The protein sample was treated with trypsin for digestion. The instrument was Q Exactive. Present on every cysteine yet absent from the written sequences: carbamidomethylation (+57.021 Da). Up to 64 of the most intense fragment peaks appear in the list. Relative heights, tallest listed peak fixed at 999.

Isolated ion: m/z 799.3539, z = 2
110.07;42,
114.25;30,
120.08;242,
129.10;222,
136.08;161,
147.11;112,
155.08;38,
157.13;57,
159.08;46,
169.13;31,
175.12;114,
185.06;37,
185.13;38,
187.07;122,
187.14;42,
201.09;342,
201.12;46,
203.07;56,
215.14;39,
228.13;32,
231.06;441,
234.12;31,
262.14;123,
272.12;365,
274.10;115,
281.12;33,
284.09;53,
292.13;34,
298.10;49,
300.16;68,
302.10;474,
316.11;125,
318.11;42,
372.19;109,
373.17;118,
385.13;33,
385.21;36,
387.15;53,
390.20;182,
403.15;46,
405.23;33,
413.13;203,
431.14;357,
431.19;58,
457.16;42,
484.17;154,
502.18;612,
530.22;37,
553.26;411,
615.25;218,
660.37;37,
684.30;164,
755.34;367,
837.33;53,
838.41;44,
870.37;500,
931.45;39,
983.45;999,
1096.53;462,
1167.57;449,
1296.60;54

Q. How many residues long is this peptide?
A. Its length is 14 residues.

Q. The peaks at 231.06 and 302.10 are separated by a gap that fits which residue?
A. The gap equals 71.04 and corresponds to alanine (A), which has a residue mass of 71.04.

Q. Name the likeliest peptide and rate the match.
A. DDAQ(deam)AILDAMYQDK [near certain, 99%]

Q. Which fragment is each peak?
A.
129.10 → y1-H2O
136.08 → imm. Y
147.11 → y1
157.13 → int. AI-CO
159.08 → int. DA-CO
185.13 → int. AI
187.07 → int. DA
201.09 → int. AQ(deam)
203.07 → a2
231.06 → b2
262.14 → y2
272.12 → int. AQ(deam)A
274.10 → a3
284.09 → b3-H2O
292.13 → int. YQ
300.16 → int. LDA
302.10 → b3
316.11 → int. DAQ(deam)
318.11 → int. DAM
372.19 → y3-H2O
373.17 → y3-NH3
385.21 → int. AQ(deam)AI
387.15 → int. DAQ(deam)A
390.20 → y3
403.15 → a4
413.13 → b4-H2O
431.14 → b4
431.19 → int. LDAM
484.17 → b5-H2O
502.18 → b5
553.26 → y4
615.25 → b6
684.30 → y5
755.34 → y6
870.37 → y7
983.45 → y8
1096.53 → y9
1167.57 → y10
1296.60 → y11

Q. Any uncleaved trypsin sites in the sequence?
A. Zero.

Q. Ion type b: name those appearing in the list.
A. b2, b3, b4, b5 and b6.